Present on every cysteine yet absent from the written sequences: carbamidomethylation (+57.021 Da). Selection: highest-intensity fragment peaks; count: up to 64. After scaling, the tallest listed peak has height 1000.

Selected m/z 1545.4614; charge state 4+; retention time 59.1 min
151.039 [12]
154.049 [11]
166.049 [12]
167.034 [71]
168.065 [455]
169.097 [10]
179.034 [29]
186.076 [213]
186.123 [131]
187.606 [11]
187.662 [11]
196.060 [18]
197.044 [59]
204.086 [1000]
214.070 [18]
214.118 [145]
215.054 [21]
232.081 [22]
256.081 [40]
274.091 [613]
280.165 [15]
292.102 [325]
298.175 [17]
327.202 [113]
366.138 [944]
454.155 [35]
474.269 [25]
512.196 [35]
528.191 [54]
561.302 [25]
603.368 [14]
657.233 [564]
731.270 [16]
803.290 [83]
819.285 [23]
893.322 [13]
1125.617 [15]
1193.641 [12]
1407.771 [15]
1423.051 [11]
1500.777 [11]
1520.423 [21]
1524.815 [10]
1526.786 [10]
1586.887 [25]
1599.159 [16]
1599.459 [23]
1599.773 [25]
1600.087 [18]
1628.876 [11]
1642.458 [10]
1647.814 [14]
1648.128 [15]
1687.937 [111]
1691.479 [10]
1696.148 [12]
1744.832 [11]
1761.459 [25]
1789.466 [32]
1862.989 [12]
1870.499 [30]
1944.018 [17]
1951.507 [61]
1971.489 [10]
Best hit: no peptide assigned

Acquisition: Sample details: material: plasma. Digestion protease: trypsin. Fragmentation: HCD.